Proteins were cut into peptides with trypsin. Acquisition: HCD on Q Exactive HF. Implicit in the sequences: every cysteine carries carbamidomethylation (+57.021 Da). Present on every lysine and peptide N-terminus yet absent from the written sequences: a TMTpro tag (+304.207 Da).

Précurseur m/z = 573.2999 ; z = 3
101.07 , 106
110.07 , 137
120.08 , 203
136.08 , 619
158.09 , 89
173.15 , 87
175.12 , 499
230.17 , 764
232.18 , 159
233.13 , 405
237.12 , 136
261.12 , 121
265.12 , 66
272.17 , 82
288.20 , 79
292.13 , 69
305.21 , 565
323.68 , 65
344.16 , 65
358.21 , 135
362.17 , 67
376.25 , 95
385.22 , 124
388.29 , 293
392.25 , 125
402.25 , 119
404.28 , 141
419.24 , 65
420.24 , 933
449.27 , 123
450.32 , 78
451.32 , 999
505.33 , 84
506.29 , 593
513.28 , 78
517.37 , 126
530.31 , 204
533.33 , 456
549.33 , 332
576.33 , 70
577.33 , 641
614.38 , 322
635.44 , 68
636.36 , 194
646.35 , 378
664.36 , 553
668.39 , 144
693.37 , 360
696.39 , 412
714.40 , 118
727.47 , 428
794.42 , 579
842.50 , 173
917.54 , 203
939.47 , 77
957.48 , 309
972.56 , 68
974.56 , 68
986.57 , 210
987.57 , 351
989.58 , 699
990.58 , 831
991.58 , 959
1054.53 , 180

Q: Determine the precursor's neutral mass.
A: Neutral mass: 1716.878 Da; formula: (m/z − 1.00728) × 3.

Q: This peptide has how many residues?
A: 13 residues.

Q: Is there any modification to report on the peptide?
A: No modifications to list.

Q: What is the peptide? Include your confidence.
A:
- SGGASPYTYQNLR | 99%

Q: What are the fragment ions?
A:
- 577.33: b4
- 136.08: imm(Y)
- 506.29: b3
- 794.42: y6
- 305.21: cleaved tag
- 664.36: b5
- 175.12: y1
- 646.35: b5-H2O
- 693.37: y5
- 549.33: a4
- 957.48: y7
- 530.31: y4
- 636.36: a5
- 1054.53: y8
- 392.25: b1
- 385.22: y3-NH3
- 449.27: b2
- 402.25: y3
- 101.07: imm(Q)
- 158.09: y1-NH3
- 288.20: y2
- 513.28: y4-NH3
- 939.47: y7-H2O
- 362.17: int. PYT
- 344.16: int. PYT-H2O

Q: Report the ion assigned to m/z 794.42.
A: At m/z 794.42: y6, corresponding to the last 6 residues (TYQNLR), charge 1+.